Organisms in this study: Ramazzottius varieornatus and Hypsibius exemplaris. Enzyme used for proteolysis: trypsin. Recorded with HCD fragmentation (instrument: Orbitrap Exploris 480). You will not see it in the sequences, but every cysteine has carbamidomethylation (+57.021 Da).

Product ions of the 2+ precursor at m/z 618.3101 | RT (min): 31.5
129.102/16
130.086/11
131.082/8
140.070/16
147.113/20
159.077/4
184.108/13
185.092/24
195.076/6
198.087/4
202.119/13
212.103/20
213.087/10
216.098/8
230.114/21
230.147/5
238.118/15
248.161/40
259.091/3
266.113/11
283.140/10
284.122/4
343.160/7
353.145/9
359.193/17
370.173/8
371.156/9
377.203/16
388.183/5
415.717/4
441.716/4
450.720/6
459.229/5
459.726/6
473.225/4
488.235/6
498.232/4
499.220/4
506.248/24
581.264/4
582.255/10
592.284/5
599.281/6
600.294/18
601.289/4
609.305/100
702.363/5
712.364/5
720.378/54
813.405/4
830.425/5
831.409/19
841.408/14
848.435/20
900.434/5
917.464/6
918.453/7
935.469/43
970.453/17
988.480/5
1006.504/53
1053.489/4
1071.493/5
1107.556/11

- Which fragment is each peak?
  147.11,y1 +K
248.16,y2 +T
377.20,y3 +E
506.25,y4 +E
720.38,y6 +TL
848.44,y7 +Q
935.47,y8 +S
1006.50,y9 +A
1107.56,y10 +T
230.11,b2 +QT
388.18,b4 +AS
129.10,y1-H2O
130.09,y1-NH3
230.15,y2-H2O
359.19,y3-H2O
488.24,y4-H2O
702.36,y6-H2O
830.43,y7-H2O
831.41,y7-NH3
415.72,y7-H2O^2+
917.46,y8-H2O
459.23,y8-H2O^2+
459.73,y8-NH3^2+
212.10,b2-H2O
213.09,b2-NH3
283.14,b3-H2O
284.12,b3-NH3
370.17,b4-H2O
371.16,b4-NH3
498.23,b5-H2O
499.22,b5-NH3
599.28,b6-H2O
712.36,b7-H2O
841.41,b8-H2O
970.45,b9-H2O
1071.49,b10-H2O
202.12,a2
609.31,p-H2O^2+
131.08,internal-AS-CO
159.08,internal-AS
198.09,internal-SQ-H2O
216.10,internal-SQ
259.09,internal-EE
473.23,internal-TLEE

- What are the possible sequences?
  QTASQTLEETK (firm)

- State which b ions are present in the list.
  b2 and b4.